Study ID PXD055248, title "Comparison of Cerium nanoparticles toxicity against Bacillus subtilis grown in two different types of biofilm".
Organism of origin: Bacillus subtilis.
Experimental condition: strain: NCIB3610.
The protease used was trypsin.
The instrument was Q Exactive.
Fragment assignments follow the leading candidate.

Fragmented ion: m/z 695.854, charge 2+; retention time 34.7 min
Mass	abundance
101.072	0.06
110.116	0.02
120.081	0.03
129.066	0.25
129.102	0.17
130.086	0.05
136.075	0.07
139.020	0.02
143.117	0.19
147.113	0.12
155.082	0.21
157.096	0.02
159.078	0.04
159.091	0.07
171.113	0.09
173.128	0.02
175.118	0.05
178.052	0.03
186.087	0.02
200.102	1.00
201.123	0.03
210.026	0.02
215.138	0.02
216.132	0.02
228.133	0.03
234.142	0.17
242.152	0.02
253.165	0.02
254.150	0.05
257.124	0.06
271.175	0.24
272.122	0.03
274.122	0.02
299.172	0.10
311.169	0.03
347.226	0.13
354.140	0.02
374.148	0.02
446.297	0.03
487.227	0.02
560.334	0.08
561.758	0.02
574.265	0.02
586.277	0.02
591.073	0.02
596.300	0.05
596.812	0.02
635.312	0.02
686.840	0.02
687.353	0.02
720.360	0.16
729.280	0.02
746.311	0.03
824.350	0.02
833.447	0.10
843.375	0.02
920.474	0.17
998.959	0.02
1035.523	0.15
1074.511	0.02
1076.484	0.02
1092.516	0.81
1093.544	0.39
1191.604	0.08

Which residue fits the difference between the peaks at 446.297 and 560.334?
Measured gap 114.037 versus residue mass 114.043: a match to asparagine (N).

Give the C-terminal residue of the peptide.
K (lysine).

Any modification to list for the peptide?
Yes, it carries carbamidomethylation on C9.

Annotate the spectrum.
- 101.072: a2
- 129.066: b2
- 129.102: y1-H2O
- 130.086: y1-NH3
- 143.117: internal AV-CO
- 147.113: y1
- 157.096: internal VG
- 171.113: internal AV
- 173.128: internal SL-CO
- 200.102: b3
- 201.123: internal SL
- 216.132: y2-H2O
- 228.133: internal AVG
- 234.142: y2
- 271.175: a4
- 272.122: internal VGD
- 274.122: internal LC[Carbamidomethyl]
- 299.172: b4
- 347.226: y3
- 374.148: internal C[Carbamidomethyl]NV
- 446.297: y4
- 487.227: internal LC[Carbamidomethyl]NV
- 560.334: y5
- 596.300: y11++
- 686.840: precursor-H2O++
- 687.353: precursor-NH3++
- 720.360: y6
- 833.447: y7
- 920.474: y8
- 1035.523: y9
- 1074.511: y10-H2O
- 1092.516: y10
- 1191.604: y11

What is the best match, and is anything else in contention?
GAAVGDSLC[Carbamidomethyl]NVLSK (99%)